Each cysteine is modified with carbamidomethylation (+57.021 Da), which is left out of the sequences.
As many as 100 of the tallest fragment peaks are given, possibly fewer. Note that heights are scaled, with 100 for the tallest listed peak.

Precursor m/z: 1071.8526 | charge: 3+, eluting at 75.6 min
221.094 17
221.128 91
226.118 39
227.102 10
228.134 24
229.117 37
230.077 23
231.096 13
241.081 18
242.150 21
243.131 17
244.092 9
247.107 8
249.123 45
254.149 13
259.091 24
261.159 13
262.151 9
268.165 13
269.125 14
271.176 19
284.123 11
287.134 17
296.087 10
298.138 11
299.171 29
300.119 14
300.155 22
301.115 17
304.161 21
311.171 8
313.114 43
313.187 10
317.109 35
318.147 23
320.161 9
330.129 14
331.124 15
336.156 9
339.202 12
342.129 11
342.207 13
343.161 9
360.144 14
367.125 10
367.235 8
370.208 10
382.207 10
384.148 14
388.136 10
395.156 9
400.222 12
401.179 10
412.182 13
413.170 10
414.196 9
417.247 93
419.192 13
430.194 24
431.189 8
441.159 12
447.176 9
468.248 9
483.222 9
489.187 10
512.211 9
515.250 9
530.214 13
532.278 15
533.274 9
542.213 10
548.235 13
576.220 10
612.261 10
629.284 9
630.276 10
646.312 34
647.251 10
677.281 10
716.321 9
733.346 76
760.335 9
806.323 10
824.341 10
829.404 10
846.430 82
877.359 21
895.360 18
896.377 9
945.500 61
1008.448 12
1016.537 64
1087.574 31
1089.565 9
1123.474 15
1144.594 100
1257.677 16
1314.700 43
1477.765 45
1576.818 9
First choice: TFSTEEEAIDLANDTVYGLGAAVISNDLER
Confidence: confident, 99%
Molecular formula: C138H217N35O53
Calculated monoisotopic mass: 3212.5361 Da
Matched intensity: 73%
Bond coverage: 19 of 29
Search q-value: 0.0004
Precursor neutral mass: 3212.536 Da
Order not shown by the fragments: T1-F2, T4-A8, L11-T15, E29-R30
Marked peaks: {"221.094": "int(YG)", "221.128": "a(2)", "228.134": "int(GLG)", "229.117": "int(ID)", "230.077": "int(ND)", "231.096": "int(TE)", "241.081": "int(EE-H2O)", "242.150": "int(LGA)", "249.123": "b(2)", "259.091": "int(EE)", "287.134": "y(2)-NH3", "299.171": "int(LAN)", "300.155": "int(AID)", "301.115": "int(AND)", "304.161": "y(2)", "313.114": "int(NDT-H2O)", "313.187": "int(LGAA)", "317.109": "int(SND)", "318.147": "b(3)-H2O", "320.161": "int(VYG)", "330.129": "int(EEA)", "331.124": "int(NDT)", "336.156": "b(3)", "343.161": "int(NDL)", "388.136": "int(EEE)", "400.222": "y(3)-NH3", "414.196": "int(DLAN)", "417.247": "y(3)", "419.192": "b(4)-H2O", "430.194": "int(NDTV)", "515.250": "y(4)-NH3", "532.278": "y(4)", "548.235": "b(5)-H2O", "629.284": "y(5)-NH3", "646.312": "y(5)", "677.281": "b(6)-H2O", "716.321": "y(6)-NH3", "733.346": "y(6)", "806.323": "b(7)-H2O", "829.404": "y(7)-NH3", "846.430": "y(7)", "877.359": "b(8)-H2O", "895.360": "b(8)", "945.500": "y(8)", "1008.448": "b(9)", "1016.537": "y(9)", "1087.574": "y(10)", "1123.474": "b(10)", "1144.594": "y(11)", "1257.677": "y(12)", "1314.700": "y(13)", "1477.765": "y(14)", "1576.818": "y(15)"}

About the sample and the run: The protease used was trypsin. Fragmented by HCD.